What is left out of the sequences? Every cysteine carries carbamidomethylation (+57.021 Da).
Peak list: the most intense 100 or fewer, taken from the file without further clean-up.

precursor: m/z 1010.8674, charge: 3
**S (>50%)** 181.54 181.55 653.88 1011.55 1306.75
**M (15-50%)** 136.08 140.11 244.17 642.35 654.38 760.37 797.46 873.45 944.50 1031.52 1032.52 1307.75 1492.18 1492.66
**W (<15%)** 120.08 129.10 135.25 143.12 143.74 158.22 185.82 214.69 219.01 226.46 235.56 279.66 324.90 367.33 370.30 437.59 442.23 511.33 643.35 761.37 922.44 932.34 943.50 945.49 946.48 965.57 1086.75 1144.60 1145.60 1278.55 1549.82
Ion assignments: y2 244.17 | y7 760.37 | y8 873.45 | y9 944.50 | y10 1031.52 | y11 1144.60 | b5 642.35 | b8 965.57 | y1-H2O 129.10 | imm(Y) 136.08 | b5 M+1 643.35 | y7 M+1 761.37 | y10 M+1 1032.52 | y11 M+1 1145.60
Call: K(+56.03)SGEK(+56.03)PLLGGSLMEYAILSAIAAMNEPK
Assignment confidence: 0.40

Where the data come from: Organisms in this study: Escherichia coli and Homo sapiens. Conditions of this sample: strain: A549; material: cells; treatment: 4% formaldehyde fixation; dose: 1 mM labeling reagent; time: 30 min labeling; medium: Ham's F-12K with 10% FBS. Protease used: trypsin. The spectra come from Orbitrap Eclipse, and fragmentation was by HCD.